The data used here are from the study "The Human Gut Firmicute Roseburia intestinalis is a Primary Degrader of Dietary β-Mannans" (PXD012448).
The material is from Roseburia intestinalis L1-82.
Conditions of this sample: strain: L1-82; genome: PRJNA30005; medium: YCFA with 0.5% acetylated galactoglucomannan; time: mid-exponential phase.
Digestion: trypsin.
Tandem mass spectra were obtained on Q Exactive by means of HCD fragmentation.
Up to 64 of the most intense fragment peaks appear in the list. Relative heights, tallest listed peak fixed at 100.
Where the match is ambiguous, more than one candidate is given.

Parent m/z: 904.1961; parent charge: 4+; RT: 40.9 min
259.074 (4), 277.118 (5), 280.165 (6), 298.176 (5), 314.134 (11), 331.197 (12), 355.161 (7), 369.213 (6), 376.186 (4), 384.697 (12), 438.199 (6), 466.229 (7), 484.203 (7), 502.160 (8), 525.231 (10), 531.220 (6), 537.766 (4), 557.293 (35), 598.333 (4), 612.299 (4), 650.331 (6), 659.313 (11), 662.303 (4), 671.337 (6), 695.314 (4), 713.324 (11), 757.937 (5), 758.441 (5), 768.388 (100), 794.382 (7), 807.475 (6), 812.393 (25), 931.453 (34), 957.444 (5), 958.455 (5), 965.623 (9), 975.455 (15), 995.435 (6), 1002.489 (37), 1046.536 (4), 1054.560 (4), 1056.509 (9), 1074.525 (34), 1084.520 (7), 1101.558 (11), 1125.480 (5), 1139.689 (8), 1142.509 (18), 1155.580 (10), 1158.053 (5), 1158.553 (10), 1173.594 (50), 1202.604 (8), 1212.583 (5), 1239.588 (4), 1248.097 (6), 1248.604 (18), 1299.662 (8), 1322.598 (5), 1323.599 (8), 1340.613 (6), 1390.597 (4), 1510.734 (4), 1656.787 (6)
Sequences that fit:
1) ELGFEHVYVVPEQEKPDGNFPTVAYPNPESPK [near certain, 99%]
Theoretical neutral mass: 3612.7413 Da | Error: +3.9 ppm | Intensity explained: 82% | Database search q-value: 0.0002 | Taxon: Roseburia intestinalis | Precursor neutral mass: 3612.755 Da | Residues whose order the peaks leave open: E1-F4, E5-H6, P11-E14, K15-N19, P28-E29, S30-K32
Peak labels:
m/z 277.118: internal-FE
m/z 280.165: internal-PTV-H2O
m/z 298.176: internal-PTV
m/z 314.134: internal-PES
m/z 331.197: y3
m/z 355.161: internal-PEQ
m/z 369.213: internal-PTVA
m/z 376.186: y7-NH3 2+
m/z 384.697: y7 2+
m/z 438.199: internal-PNPE
m/z 466.229: y8 2+
m/z 484.203: internal-PEQE
m/z 525.231: internal-PNPES
m/z 531.220: internal-PDGNF
m/z 537.766: b9 2+
m/z 557.293: y5
m/z 612.299: internal-PEQEK
m/z 650.331: y12 2+
m/z 671.337: y6
m/z 695.314: b6-H2O
m/z 713.324: b6
m/z 768.388: y7
m/z 794.382: b7-H2O
m/z 812.393: b7
m/z 931.453: y8
m/z 957.444: b8-H2O
m/z 958.455: b8-H2O M+1
m/z 975.455: b8
m/z 1002.489: y9
m/z 1046.536: a9
m/z 1056.509: y28 3+
m/z 1074.525: b9
m/z 1084.520: b19 2+
m/z 1101.558: y10
m/z 1155.580: b10-H2O
m/z 1158.053: b20 2+
m/z 1158.553: b20 2+ M+1
m/z 1173.594: b10
m/z 1202.604: y11
m/z 1248.097: b22-H2O 2+
m/z 1248.604: b22-H2O 2+ M+1
m/z 1299.662: y12
m/z 1510.734: b13-NH3
m/z 1656.787: b14